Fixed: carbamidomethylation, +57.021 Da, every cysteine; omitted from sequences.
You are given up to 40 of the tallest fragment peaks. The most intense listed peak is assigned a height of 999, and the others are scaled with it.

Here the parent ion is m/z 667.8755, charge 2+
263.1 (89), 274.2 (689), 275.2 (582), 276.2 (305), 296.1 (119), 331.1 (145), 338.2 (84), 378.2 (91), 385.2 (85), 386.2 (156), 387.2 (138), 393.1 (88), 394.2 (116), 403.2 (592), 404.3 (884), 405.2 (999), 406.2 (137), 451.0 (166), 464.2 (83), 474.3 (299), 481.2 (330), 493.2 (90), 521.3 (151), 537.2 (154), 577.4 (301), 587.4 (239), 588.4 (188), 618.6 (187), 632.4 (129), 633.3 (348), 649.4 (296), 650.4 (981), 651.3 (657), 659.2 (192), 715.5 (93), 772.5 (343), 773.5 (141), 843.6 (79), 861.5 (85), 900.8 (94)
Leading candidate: VYGDKGKLPTTR - high, 99%
Modified residues: none
Monoisotopic mass: 1333.7354 Da
Precursor error: +0.8 ppm
Intensity explained: 18%
Bonds covered: 7 of 11
Order not shown by the fragments: G3-D4, P9-R12
Peaks accounted for: 263.1: b2; 451.0: y8^2; 474.3: y4; 587.4: y5; 618.6: y11^2; 659.2: prec-H2O^2; 715.5: y6; 772.5: y7; 773.5: y7 13C; 843.6: b8-H2O; 861.5: b8; 900.8: y8

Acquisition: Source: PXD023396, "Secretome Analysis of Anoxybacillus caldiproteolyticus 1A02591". The sample under study is from Thermaerobacillus caldiproteolyticus. Sample conditions: strain: 1A02591; material: culture supernatant (secretome); medium: casein medium (0.3% casein, 0.2% yeast extract, artificial seawater, pH 7.5); time: 12 h growth at 55°C; extract: TCA/acetone precipitated proteins, trypsin digest; genome: JAEILW000000000. For digestion, trypsin was used. Recorded with CID fragmentation (instrument: LTQ Orbitrap Elite). Fragment m/z values are accurate only to about 0.5.